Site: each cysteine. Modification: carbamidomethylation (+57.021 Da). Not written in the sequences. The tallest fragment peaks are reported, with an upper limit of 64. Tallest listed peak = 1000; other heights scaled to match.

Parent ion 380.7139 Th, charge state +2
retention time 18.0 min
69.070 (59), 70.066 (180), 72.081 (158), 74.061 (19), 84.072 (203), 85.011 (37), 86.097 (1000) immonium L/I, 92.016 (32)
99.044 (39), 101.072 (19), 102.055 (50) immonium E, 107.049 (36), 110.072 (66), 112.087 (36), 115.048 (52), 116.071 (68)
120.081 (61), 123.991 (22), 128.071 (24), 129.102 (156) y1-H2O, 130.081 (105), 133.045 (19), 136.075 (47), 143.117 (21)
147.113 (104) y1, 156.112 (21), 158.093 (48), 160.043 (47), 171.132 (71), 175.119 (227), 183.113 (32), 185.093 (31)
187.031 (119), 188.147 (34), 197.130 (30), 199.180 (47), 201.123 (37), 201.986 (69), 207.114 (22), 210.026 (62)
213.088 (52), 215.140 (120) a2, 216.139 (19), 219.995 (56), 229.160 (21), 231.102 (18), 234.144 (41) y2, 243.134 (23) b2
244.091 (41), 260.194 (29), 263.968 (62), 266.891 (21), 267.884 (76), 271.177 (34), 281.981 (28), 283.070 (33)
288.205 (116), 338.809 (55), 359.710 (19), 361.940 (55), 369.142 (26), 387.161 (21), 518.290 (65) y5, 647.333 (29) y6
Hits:
#1 IENIGSK (moderate)
Precursor neutral mass: 759.413 Da

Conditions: The biological source of the sample is Mus musculus. Conditions of this sample: strain: C57BL/6J; material: brain extracellular vesicles. Digestion was done with trypsin. Acquired on Q Exactive HF.